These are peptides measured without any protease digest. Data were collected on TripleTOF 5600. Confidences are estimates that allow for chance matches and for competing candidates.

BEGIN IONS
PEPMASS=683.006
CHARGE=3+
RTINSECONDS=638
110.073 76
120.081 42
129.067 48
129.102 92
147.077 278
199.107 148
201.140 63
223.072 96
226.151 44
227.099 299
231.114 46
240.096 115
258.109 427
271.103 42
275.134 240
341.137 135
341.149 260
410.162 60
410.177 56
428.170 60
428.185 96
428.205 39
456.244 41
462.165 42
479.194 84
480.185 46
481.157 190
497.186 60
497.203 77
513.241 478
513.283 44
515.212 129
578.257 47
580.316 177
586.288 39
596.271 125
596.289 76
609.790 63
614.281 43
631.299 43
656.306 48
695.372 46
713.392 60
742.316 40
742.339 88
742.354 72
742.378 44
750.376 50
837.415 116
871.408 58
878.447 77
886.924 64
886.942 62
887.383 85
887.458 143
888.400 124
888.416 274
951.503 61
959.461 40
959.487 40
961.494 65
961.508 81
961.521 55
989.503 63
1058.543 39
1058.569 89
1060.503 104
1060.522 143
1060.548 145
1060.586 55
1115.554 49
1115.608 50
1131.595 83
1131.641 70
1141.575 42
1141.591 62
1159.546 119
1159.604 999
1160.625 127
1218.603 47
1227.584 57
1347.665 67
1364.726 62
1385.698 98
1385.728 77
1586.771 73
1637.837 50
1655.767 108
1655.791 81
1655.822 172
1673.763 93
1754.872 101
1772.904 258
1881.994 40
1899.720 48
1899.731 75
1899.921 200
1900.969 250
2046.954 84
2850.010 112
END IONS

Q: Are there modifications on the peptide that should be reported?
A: Negative.

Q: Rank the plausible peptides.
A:
1) TPKEKEEFAVPENSSVQQ (99%)

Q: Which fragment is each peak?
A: 147.077 y1 | 275.134 y2 | 888.400 y8 | 199.107 b2 | 456.244 b4 | 713.392 b6 | 989.503 b8 | 1060.522 b9 | 1159.604 b10 | 1385.698 b12 | 750.376 b13 2+ | 1586.771 b14 | 837.415 b15 2+ | 1772.904 b16 | 886.942 b16 2+ | 129.067 y1-H2O | 258.109 y2-NH3 | 695.372 b6-H2O | 1141.591 b10-H2O | 1655.791 b15-H2O | 1754.872 b16-H2O | 961.508 a8 | 341.149 int PEN | 515.212 int PENSS | 614.281 int PENSSV | 120.081 immonium F

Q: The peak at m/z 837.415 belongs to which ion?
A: That peak, m/z 837.415, is b15 2+: the first 15 residues (TPKEKEEFAVPENSS), charge 2+.

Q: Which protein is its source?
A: Ubiquilin-1 (UBQLN1, Q9UMX0), residues 43 to 60 (shared; other genes: 1).

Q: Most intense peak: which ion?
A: The ion b10 gives the peak at m/z 1159.604; it corresponds to the first 10 residues (TPKEKEEFAV), charge 1+.

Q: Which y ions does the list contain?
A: y1, y2 and y8.